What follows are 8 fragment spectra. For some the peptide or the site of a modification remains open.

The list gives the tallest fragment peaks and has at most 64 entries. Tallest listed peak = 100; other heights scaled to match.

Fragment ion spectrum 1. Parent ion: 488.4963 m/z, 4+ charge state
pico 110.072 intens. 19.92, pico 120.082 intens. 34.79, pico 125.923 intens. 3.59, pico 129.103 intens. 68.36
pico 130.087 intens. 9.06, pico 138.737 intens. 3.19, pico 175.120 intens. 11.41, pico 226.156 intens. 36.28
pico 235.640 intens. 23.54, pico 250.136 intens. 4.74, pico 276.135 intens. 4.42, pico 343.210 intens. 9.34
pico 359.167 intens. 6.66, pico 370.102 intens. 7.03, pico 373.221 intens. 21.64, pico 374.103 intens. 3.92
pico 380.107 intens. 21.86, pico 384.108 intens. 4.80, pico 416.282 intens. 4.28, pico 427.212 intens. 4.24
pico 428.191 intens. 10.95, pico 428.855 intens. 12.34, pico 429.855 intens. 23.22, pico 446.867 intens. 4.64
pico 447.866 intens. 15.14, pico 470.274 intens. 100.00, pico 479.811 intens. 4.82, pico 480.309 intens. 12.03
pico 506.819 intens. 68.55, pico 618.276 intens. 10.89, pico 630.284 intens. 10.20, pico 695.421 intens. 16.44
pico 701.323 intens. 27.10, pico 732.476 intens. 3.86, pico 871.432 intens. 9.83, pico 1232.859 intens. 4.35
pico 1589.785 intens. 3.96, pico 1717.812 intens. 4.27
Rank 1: RSDS(ph)VTKDSTVPKPPTR - low; else RSDSVTKDS(ph)TVPKPPTR - very low; else RSDSVTKDST(ph)VPKPPTR - very low; else RSDSVT(ph)KDSTVPKPPTR - very low
Ion assignments (top candidate): 175.12 (y1 +R), 373.22 (y3 +PT), 470.27 (y4 +P), 235.64 (y4++), 695.42 (y6 +PK), 359.17 (b3 +RSD), 428.19 (b4-H3PO4), 871.43 (b8-H3PO4)

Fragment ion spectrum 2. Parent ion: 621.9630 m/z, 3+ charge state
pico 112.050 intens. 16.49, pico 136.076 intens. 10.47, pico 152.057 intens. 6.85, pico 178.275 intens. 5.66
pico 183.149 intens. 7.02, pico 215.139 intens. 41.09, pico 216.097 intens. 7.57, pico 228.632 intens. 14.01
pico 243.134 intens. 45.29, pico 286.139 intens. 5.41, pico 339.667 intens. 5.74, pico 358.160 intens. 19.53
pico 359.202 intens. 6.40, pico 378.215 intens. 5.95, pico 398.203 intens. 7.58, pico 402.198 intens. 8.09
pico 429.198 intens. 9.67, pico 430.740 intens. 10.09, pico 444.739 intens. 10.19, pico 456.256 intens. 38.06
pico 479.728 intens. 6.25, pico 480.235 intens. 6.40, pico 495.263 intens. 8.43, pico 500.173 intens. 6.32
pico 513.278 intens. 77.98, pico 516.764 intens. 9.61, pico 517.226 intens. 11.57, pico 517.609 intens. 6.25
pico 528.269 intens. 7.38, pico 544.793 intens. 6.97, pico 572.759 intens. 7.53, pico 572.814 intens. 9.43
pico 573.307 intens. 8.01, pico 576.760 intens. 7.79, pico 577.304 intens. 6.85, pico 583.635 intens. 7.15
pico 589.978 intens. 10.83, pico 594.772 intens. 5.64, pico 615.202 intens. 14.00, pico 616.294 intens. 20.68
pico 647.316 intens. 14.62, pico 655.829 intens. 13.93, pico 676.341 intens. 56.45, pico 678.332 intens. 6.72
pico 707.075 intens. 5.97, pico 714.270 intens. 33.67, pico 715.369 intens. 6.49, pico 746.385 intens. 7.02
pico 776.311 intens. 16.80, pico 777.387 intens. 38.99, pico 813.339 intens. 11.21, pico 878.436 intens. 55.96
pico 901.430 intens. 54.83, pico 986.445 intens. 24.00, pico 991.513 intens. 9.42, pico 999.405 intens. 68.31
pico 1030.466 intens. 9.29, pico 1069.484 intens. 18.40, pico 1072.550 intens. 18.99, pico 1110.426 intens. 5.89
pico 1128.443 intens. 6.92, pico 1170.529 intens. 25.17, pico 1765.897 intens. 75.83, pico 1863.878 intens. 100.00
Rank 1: TDS(ph)HRVPITTYGPPSR - medium; else T(ph)DSHRVPITTYGPPSR - very low
Protein match: Uncharacterized protein (A0A913YRF3) | Taxon: Exaiptasia diaphana
Ion assignments (top candidate): 359.20 (y3 +PSR), 456.26 (y4 +P), 228.63 (y4++), 513.28 (y5 +G), 676.34 (y6 +Y), 777.39 (y7 +T), 878.44 (y8 +T), 991.51 (y9 +I), 544.79 (y10++ +P), 776.31 (b6), 986.45 (b8 +PI), 594.77 (b10++ +TT), 495.26 (y5-H2O), 678.33 (b6-H3PO4), 339.67 (b6-H3PO4++), 444.74 (b8-H3PO4++), 1069.48 (b9-H2O), 1170.53 (b10-H2O), 655.83 (b12-H3PO4++), 1863.88 (p), 136.08 (immonium Y)

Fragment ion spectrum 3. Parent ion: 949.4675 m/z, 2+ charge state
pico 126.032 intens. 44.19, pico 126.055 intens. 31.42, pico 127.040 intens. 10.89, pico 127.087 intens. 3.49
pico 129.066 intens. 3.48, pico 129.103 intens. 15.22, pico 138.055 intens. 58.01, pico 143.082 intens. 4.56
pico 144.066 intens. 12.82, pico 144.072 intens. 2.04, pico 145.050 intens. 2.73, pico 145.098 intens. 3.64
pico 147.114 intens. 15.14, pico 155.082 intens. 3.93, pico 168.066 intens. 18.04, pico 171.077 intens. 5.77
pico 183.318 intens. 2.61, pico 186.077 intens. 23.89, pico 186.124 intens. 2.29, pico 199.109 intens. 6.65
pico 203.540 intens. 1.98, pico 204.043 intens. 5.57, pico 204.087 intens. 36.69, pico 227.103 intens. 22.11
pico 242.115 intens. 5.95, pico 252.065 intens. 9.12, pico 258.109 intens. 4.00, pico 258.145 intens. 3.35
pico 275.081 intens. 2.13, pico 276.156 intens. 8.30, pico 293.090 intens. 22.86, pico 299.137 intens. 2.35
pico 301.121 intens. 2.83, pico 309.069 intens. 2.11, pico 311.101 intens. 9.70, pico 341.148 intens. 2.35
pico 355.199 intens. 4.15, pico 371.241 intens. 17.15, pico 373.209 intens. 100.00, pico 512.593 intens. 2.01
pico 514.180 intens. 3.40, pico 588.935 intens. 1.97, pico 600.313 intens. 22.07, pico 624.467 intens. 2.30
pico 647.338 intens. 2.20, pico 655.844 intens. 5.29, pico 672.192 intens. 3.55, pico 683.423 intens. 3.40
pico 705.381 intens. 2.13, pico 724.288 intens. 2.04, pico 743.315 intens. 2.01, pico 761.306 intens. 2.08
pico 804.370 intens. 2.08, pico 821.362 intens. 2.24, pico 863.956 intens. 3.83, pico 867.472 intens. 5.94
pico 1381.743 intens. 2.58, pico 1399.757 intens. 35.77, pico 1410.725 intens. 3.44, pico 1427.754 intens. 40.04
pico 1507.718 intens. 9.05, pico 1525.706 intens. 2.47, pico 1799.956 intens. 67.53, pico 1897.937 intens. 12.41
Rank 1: TIRPSKS(ph)DSSLSSVPEK - low; else TIRPSKSDS(ph)SLSSVPEK - very low; else TIRPSKSDSSLS(ph)SVPEK - very low; else TIRPSKSDSS(ph)LSSVPEK - very low
Protein match: Oxysterol-binding protein (A0A913YCV8) | Taxon: Exaiptasia diaphana
Ion assignments (top candidate): 147.11 (y1 +K), 276.16 (y2 +E), 373.21 (y3 +P), 371.24 (b3 +TIR), 683.42 (b6 +PSK), 129.10 (y1-H2O), 258.15 (y2-H2O), 355.20 (y3-H2O), 867.47 (b8-H3PO4), 1427.75 (b14-H3PO4), 1507.72 (b14-H2O), 1897.94 (p)

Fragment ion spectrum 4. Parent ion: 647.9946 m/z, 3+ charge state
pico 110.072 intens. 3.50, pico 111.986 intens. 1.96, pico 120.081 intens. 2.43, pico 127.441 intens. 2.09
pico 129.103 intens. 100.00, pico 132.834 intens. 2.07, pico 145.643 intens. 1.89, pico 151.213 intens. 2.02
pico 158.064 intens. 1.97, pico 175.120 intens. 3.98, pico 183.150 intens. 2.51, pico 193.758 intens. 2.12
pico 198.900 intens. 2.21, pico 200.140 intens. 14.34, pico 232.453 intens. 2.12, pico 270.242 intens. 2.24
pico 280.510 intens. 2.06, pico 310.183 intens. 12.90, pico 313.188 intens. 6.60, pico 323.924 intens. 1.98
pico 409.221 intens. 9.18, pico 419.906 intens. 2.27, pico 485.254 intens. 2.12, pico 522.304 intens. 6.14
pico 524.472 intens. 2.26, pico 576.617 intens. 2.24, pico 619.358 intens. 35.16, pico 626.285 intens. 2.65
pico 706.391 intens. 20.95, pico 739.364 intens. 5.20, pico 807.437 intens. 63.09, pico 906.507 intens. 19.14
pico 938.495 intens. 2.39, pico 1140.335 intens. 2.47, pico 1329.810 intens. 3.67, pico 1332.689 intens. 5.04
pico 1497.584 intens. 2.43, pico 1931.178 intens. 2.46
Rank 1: AKPSKS(ph)DELVTSPISFR - medium; else AKPS(ph)KSDELVTSPISFR - very low
Protein match: Uncharacterized protein (A0A913XPY2) | Taxon: Exaiptasia diaphana
Ion assignments (top candidate): 175.12 (y1 +R), 409.22 (y3 +SF), 522.30 (y4 +I), 619.36 (y5 +P), 310.18 (y5++), 706.39 (y6 +S), 807.44 (y7 +T), 906.51 (y8 +V), 200.14 (b2 +AK), 1332.69 (y12-H3PO4), 938.50 (b9-H3PO4), 313.19 (internal-KPS), 120.08 (immonium F)

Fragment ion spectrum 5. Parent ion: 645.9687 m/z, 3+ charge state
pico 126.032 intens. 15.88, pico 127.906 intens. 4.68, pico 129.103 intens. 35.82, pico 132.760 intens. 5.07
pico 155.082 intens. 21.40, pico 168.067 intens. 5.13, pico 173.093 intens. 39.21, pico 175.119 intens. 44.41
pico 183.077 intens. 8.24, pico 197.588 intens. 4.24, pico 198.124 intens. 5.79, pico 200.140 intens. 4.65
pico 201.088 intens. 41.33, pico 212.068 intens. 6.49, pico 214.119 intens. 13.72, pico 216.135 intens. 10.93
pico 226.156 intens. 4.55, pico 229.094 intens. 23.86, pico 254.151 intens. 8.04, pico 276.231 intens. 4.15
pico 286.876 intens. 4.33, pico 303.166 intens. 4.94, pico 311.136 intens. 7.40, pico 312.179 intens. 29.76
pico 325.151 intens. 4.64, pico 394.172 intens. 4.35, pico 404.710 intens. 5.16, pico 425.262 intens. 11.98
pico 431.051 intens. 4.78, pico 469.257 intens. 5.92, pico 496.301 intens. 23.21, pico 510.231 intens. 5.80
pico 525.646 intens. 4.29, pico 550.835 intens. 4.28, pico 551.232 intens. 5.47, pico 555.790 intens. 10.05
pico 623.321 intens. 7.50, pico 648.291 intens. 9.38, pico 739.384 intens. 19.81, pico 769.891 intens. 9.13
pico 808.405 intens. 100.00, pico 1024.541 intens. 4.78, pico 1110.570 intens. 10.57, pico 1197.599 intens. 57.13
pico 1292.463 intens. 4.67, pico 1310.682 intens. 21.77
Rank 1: EAVNNLSSSKS(ph)NEAIHR - fairly high
Matched intensity: 75% | Bonds covered: 7 of 16
Ion assignments: 175.12 (y1 +R), 312.18 (y2 +H), 425.26 (y3 +I), 496.30 (y4 +A), 739.38 (y6 +NE), 648.29 (y11++), 201.09 (b2 +EA), 808.41 (y7-H3PO4), 404.71 (y7-H3PO4++), 1110.57 (y10-H3PO4), 555.79 (y10-H3PO4++), 1197.60 (y11-H3PO4), 1310.68 (y12-H3PO4), 769.89 (y14-H3PO4++), 183.08 (b2-H2O), 510.23 (b5-H2O), 623.32 (b6-H2O), 173.09 (a2), 198.12 (internal-SK-H2O), 214.12 (internal-VN), 216.14 (internal-SK), 229.09 (internal-NN), 303.17 (internal-SSK)

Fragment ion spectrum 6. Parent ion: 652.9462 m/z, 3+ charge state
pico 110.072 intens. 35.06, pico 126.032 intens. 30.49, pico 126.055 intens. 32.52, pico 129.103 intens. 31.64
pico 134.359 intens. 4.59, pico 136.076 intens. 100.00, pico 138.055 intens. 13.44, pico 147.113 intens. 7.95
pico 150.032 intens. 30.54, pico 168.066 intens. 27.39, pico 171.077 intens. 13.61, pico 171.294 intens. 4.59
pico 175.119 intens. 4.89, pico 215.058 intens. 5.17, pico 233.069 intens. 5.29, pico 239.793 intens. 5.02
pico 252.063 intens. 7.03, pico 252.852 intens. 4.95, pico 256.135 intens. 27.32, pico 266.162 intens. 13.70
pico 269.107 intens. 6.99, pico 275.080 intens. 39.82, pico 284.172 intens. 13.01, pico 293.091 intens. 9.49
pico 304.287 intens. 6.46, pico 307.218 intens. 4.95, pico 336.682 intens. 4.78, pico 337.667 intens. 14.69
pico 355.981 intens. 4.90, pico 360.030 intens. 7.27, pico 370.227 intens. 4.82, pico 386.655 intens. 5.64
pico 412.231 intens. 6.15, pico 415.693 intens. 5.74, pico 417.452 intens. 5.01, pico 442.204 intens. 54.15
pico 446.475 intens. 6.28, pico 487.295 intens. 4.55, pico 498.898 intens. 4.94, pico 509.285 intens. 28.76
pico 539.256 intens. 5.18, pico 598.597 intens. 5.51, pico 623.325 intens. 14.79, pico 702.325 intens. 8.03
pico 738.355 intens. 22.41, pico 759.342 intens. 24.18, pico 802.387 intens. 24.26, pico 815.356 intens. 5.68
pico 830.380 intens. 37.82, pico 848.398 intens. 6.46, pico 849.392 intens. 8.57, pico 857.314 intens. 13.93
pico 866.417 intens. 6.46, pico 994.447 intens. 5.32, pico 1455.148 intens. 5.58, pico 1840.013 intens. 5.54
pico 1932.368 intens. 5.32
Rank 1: RSES(ph)PYGAYQDNPQHK - fairly high; else RS(ph)ESPYGAYQDNPQHK - very low
Matched intensity: 52% | Bonds covered: 8 of 15 | Protein match: Protein transport protein sec16 (A0A913XPP5) | Taxon: Exaiptasia diaphana
Ion assignments (top candidate): 147.11 (y1 +K), 284.17 (y2 +H), 412.23 (y3 +Q), 509.29 (y4 +P), 623.33 (y5 +N), 738.36 (y6 +D), 866.42 (y7 +Q), 857.31 (b7), 129.10 (y1-H2O), 266.16 (y2-H2O), 848.40 (y7-H2O), 849.39 (y7-NH3), 442.20 (b4-H3PO4), 539.26 (b5-H3PO4), 702.33 (b6-H3PO4), 759.34 (b7-H3PO4), 830.38 (b8-H3PO4), 415.69 (b8-H3PO4++), 110.07 (immonium H), 136.08 (immonium Y)

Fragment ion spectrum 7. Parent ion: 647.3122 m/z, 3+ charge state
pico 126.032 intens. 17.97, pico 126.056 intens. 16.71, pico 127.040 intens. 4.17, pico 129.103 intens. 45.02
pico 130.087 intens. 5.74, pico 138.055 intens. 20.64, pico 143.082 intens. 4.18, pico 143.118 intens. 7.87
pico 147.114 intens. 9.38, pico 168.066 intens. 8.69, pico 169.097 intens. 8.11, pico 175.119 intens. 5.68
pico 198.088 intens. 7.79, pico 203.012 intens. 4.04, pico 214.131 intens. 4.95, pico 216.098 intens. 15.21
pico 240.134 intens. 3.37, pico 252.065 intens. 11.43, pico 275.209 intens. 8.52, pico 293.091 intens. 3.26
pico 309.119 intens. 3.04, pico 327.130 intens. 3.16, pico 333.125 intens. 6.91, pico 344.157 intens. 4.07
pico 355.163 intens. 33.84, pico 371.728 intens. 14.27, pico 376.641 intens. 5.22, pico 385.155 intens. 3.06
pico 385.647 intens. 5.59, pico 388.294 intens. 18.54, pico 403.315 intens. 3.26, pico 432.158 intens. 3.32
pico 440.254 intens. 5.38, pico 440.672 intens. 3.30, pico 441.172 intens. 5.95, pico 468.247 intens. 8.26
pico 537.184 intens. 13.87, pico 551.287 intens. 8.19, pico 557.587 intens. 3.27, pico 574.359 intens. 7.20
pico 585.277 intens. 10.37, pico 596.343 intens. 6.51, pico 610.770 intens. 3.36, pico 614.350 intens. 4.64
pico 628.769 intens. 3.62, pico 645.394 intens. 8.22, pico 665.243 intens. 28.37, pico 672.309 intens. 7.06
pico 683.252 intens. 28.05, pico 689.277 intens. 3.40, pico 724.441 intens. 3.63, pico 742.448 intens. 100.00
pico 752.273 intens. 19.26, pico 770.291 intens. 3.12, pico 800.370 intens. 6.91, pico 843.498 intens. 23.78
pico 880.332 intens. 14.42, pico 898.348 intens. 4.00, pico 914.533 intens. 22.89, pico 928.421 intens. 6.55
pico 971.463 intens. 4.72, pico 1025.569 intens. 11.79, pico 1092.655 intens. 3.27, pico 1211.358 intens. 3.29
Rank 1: RGS(ph)SSQSQQATPAADLKK - low; else RGSS(ph)SQSQQATPAADLKK - very low; else RGSSS(ph)QSQQATPAADLKK - very low
Protein match: CAP-Gly domain-containing protein (A0A913WSX0) | Taxon: Exaiptasia diaphana
Ion assignments (top candidate): 147.11 (y1 +K), 275.21 (y2 +K), 388.29 (y3 +L), 574.36 (y5 +AD), 645.39 (y6 +A), 742.45 (y7 +P), 371.73 (y7++), 843.50 (y8 +T), 914.53 (y9 +A), 214.13 (b2 +RG), 683.25 (b6), 770.29 (b7 +S), 385.65 (b7++), 898.35 (b8 +Q), 129.10 (y1-H2O), 130.09 (y1-NH3), 724.44 (y7-H2O), 1025.57 (y10-NH3), 537.18 (b5-H2O), 585.28 (b6-H3PO4), 665.24 (b6-H2O), 333.13 (b6-H2O++), 672.31 (b7-H3PO4), 752.27 (b7-H2O), 376.64 (b7-H2O++), 800.37 (b8-H3PO4), 880.33 (b8-H2O), 440.67 (b8-H2O++), 928.42 (b9-H3PO4), 143.08 (internal-AA), 169.10 (internal-PA), 198.09 (internal-SQ-H2O), 216.10 (internal-SQ), 240.13 (internal-PAA), 344.16 (internal-QSQ), 355.16 (internal-PAAD), 468.25 (internal-PAADL), 596.34 (internal-PAADLK)

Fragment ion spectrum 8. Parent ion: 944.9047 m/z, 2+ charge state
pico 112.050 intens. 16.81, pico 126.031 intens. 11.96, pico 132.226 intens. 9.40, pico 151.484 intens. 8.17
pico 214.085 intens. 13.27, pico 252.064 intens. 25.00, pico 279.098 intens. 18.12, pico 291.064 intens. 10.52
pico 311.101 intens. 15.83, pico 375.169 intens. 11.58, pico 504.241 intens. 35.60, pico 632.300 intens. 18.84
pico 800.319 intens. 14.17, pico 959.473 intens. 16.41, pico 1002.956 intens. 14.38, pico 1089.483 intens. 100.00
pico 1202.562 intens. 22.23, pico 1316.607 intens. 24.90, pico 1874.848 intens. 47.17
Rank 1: DYFM(ox)NIDNDIQNENK - fairly high
Matched intensity: 53% | Bonds covered: 6 of 14 | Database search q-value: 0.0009 | Protein match: Inosine triphosphate pyrophosphatase (A0A913Y2G3) | Taxon: Exaiptasia diaphana
Ion assignments: 504.24 (y4), 632.30 (y5 +Q), 1089.48 (y9), 1202.56 (y10 +I), 1316.61 (y11 +N), 279.10 (b2 +DY), 375.17 (internal-M(ox)NI)

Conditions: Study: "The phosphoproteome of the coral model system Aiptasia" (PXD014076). The sample originates from Exaiptasia diaphana. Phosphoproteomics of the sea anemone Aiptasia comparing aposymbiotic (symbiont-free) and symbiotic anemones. Peptides were generated by digestion with trypsin. The peak lists were processed by MaxQuant, which moves fragments of known charge to their 1+ m/z.